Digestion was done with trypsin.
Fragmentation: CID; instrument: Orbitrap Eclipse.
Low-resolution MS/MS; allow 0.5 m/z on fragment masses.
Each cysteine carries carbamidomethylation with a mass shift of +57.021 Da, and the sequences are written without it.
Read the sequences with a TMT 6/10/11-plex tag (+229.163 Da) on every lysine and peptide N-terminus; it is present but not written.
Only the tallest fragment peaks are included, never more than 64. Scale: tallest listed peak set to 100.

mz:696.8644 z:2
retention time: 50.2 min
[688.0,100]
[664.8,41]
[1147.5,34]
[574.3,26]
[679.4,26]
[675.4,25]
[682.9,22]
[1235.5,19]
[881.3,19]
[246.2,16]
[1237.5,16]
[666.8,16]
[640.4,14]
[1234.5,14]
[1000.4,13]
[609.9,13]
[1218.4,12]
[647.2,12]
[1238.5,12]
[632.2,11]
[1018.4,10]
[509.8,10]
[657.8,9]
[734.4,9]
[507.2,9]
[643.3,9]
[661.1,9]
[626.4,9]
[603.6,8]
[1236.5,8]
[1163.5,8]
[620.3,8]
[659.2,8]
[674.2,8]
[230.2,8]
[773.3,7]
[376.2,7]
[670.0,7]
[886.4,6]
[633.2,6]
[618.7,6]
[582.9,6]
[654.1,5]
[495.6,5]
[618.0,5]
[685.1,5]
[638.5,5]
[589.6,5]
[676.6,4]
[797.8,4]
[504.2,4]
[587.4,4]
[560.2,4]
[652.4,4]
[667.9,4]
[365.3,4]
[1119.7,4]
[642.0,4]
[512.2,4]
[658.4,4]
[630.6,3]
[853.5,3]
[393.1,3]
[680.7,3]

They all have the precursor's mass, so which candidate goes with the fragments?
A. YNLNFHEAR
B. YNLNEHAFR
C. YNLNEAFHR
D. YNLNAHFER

A, YNLNFHEAR.

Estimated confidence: almost certain
Annotated peaks: y2 246.2, a1 365.3, b1 393.1, b2 507.2, b6^2 509.8, y4 512.2, b7^2 574.3, b8^2 609.9, b3 620.3, y5 659.2, prec-18^2 688.0, b4 734.4, y6 773.3, b5 881.3, y7 886.4, y8 1000.4, b6 1018.4, b7 1147.5, b8 1218.4